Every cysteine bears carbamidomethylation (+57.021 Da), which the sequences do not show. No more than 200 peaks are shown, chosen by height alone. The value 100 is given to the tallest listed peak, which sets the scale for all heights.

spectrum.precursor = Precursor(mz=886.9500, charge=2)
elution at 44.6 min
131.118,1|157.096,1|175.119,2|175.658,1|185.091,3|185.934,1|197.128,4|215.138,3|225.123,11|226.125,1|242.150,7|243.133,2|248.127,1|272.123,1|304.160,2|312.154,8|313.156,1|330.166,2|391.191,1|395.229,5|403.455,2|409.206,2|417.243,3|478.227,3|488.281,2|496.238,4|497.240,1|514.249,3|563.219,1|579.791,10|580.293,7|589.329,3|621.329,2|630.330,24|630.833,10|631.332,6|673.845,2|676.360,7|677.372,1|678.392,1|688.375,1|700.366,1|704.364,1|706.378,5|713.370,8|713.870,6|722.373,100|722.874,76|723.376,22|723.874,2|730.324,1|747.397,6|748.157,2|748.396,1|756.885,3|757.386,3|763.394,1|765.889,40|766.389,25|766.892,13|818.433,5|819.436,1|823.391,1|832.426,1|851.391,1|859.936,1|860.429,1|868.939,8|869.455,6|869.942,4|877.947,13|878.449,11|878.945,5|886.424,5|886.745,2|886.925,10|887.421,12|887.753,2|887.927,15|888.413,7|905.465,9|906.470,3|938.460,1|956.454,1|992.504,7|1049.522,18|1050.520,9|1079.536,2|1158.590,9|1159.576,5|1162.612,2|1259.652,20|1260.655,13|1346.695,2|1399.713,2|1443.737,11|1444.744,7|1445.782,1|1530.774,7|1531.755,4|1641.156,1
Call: [+42.0106]-SLSPSPLGSSAASTALER
Posterior probability: 0.99
Mods: acetylation on the N-terminus
Chemical formula: C74H125N21O29
Monoisotopic mass: 1771.8952 Da
Error: -5.5 ppm
Share of listed intensity explained: 79%
Backbone bonds with an ion: 16 of 17
Organism: Homo sapiens
Observed mass: 1771.885 Da
Matched peaks: internal SP-CO 157.10, y(1) 175.12, internal SP 185.09, a(2) 215.14, b(2)-H2O 225.12, b(2)-H2O M+1 226.13, b(2) 243.13, internal SPS 272.12, y(2) 304.16, b(3)-H2O 312.15, b(3)-H2O M+1 313.16, b(3) 330.17, internal PSPL 395.23, b(4)-H2O 409.21, y(3) 417.24, y(4) 488.28, b(5)-H2O 496.24, b(5)-H2O M+1 497.24, b(5) 514.25, y(5) 589.33, y(13)-H2O²⁺ 621.33, y(13)²⁺ 630.33, y(13)²⁺ M+1 630.83, y(13)²⁺ M+2 631.33, y(14)²⁺ 673.85, y(6) 676.36, b(7)-H2O 706.38, y(15)-H2O²⁺ 713.37, y(15)-H2O²⁺ M+1 713.87, y(15)²⁺ 722.37, y(15)²⁺ M+1 722.87, y(15)²⁺ M+2 723.38, y(15)²⁺ M+3 723.87, y(7) 747.40, y(7) M+1 748.40, y(16)-H2O²⁺ 756.89, y(16)-H2O²⁺ M+1 757.39, b(8)-H2O 763.39, y(16)²⁺ 765.89, y(16)²⁺ M+1 766.39, y(16)²⁺ M+2 766.89, y(8) 818.43, y(8) M+1 819.44, p-H2O²⁺ 877.95, p-H2O²⁺ M+1 878.45, p-H2O²⁺ M+2 878.95, y(9) 905.47, y(9) M+1 906.47, y(10) 992.50, y(11) 1049.52, y(11) M+1 1050.52, b(12)-H2O 1079.54, y(12) 1162.61, y(13) 1259.65, y(13) M+1 1260.66, y(14) 1346.70, y(15) 1443.74, y(15) M+1 1444.74, y(16) 1530.77

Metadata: organism=Homo sapiens. Digestion protease: trypsin. The experiment used HCD for fragmentation.